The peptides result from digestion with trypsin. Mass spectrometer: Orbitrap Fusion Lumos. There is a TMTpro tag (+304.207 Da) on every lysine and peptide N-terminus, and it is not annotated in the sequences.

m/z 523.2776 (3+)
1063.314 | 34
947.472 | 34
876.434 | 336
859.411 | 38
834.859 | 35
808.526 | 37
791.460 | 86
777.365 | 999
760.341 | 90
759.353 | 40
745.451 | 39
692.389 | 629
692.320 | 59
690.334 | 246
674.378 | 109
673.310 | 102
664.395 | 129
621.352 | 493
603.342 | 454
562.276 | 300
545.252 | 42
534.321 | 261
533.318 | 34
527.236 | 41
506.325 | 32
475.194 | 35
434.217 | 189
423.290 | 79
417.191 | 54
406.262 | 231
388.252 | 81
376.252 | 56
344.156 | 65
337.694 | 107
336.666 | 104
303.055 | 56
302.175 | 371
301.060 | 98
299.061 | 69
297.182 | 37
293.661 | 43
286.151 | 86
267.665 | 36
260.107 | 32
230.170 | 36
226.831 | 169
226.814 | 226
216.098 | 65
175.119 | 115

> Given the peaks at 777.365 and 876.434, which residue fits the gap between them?
Difference 99.069, in line with valine (V) (residue mass 99.068).

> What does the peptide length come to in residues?
11 residues long.

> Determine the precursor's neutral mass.
From (m/z − 1.00728) × 3 we get 1566.811 Da.

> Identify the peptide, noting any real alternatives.
TQSAVSQQMQR
Chance of being right: 0.99
Alternative assignments: nothing close

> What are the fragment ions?
175.119 -> y1, 434.217 -> y3, 562.276 -> y4, 690.334 -> y5, 777.365 -> y6, 876.434 -> y7, 947.472 -> y8, 406.262 -> b1, 534.321 -> b2, 621.352 -> b3, 692.389 -> b4, 791.460 -> b5, 286.151 -> y2-17, 417.191 -> y3-17, 545.252 -> y4-17, 673.310 -> y5-17, 759.353 -> y6-18, 760.341 -> y6-17, 859.411 -> y7-17, 603.342 -> b3-18, 674.378 -> b4-18, 506.325 -> a2, 664.395 -> a4, 216.098 -> internal QS, 260.107 -> internal QM, 344.156 -> internal SQQ, 475.194 -> internal SQQM